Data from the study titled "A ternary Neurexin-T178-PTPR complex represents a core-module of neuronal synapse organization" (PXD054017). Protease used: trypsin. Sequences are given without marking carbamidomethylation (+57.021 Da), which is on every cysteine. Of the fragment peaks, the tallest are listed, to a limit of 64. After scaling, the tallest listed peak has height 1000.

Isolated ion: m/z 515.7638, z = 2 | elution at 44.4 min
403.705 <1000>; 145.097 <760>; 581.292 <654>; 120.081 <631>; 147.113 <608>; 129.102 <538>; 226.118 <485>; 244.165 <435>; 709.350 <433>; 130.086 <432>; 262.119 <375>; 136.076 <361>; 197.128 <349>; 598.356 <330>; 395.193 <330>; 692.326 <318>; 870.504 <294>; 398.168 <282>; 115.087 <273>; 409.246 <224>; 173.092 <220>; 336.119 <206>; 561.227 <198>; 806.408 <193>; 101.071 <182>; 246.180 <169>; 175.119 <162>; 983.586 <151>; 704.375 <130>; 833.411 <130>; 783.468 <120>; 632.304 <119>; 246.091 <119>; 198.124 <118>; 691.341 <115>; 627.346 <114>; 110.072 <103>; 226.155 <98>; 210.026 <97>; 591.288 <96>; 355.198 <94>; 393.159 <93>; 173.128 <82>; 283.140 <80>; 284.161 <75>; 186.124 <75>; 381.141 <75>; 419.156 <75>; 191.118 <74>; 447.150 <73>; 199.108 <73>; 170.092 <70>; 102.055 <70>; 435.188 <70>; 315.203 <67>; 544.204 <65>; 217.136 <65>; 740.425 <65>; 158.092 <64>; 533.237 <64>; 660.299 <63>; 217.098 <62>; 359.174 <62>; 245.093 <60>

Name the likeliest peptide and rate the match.
(pyro)-QLPQGDYVK 99%

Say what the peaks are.
403.705 (y7++), 581.292 (y5), 147.113 (y1), 129.102 (y1-H2O), 709.350 (y6), 130.086 (y1-NH3), 136.076 (immonium Y), 197.128 (a2), 395.193 (y7-NH3++), 692.326 (y6-NH3), 398.168 (int PQGD), 409.246 (y3), 336.119 (int GDY), 561.227 (int PQGDY), 806.408 (y7), 101.071 (immonium Q), 246.180 (y2), 691.341 (y6-H2O), 283.140 (int PQG), 435.188 (int GDYV), 660.299 (int PQGDYV)

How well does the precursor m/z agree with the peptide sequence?
Error -0.1 ppm vs. calculated m/z 515.7638.